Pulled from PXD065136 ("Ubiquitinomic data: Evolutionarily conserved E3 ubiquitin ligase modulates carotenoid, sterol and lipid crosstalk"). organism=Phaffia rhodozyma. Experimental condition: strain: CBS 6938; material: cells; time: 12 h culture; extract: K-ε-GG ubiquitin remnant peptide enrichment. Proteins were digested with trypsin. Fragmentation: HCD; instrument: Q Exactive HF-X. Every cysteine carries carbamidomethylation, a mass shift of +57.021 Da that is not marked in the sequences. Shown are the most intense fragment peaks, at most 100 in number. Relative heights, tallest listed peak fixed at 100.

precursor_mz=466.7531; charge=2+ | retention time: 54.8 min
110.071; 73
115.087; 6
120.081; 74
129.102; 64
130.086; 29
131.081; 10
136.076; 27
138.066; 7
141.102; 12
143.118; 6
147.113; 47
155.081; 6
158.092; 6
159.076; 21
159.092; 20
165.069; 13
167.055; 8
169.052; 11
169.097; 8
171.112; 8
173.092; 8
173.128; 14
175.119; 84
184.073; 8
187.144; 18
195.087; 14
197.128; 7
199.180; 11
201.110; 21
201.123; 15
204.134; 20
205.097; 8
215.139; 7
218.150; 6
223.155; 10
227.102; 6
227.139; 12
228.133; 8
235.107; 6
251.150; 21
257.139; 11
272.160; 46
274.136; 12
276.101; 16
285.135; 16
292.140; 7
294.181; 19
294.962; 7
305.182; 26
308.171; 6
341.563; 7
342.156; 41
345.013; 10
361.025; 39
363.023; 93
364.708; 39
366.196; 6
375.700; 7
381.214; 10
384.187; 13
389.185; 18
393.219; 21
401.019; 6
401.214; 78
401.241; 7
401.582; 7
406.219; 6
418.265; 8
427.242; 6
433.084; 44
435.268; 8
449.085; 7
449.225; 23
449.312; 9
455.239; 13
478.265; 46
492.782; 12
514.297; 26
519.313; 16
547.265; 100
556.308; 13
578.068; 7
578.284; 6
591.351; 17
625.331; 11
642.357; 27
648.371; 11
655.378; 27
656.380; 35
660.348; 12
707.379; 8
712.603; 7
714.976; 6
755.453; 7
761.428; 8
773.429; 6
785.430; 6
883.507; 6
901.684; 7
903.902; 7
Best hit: FGHLPSFK, 99%
Monoisotopic mass: 931.4916 Da
Error: +0.1 ppm
Matched intensity: 28%
From protein: peptide-methionine (S)-S-oxide reductase (A0A0F7SU22)
Location: 113-120
Protein's organism: Phaffia rhodozyma
Residues whose order the peaks leave open: none
Peaks accounted for: 110.071 -> imm H, 120.081 -> imm F, 129.102 -> y1-H2O, 130.086 -> y1-NH3, 147.113 -> y1, 205.097 -> b2, 294.181 -> y2, 308.171 -> internal-GHL, 342.156 -> b3, 364.708 -> y6++, 381.214 -> y3, 393.219 -> y7++, 427.242 -> a4, 455.239 -> b4, 478.265 -> y4, 591.351 -> y5, 785.430 -> y7